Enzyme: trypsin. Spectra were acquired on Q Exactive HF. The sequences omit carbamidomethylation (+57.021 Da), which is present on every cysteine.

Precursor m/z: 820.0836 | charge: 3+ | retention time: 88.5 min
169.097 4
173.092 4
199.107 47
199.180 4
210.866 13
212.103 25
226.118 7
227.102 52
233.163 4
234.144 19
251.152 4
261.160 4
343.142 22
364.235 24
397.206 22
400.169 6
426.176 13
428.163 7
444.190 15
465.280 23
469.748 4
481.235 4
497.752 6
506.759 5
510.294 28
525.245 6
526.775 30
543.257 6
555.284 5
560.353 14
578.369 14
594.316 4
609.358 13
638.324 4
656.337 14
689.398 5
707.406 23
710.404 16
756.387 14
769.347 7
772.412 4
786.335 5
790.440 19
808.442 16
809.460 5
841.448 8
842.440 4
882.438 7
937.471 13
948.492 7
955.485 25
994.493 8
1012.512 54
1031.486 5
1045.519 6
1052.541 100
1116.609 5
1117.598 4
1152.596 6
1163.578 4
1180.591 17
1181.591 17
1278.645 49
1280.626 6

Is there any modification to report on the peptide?
Yes, oxidation on M8.

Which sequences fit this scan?
ILHTLETM[+15.9949]GPAPEPNMTVLYSK
Conf.: 99%

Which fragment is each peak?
{"y9": 1052.54, "b9": 1012.51, "internal PE": 227.10, "y11": 1278.65, "y3++": 199.11, "y9++": 526.78, "y4": 510.29, "internal PN": 212.10, "b8": 955.49, "b3": 364.24, "b4": 465.28, "b6": 707.41, "y3": 397.21, "internal PNM": 343.14, "b7-H2O": 790.44, "y2": 234.14, "y10": 1181.59, "b11": 1180.59, "b7": 808.44, "y6": 710.40, "internal PNMT": 444.19, "b5-H2O": 560.35, "internal PNMTVL": 656.34, "b5": 578.37, "y5": 609.36, "b8-H2O": 937.47, "b9-H2O": 994.49, "y7": 841.45, "internal GPA": 226.12, "b9-H2O++": 497.75, "internal PNMTV": 543.26, "b9++": 506.76, "b11-CH4SO": 1116.61, "b6-H2O": 689.40, "b10++": 555.28, "y10-H2O": 1163.58, "internal LH": 251.15, "internal PA": 169.10, "a2": 199.18}

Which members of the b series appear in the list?
b3, b4, b5, b6, b7, b8, b9, b10 and b11.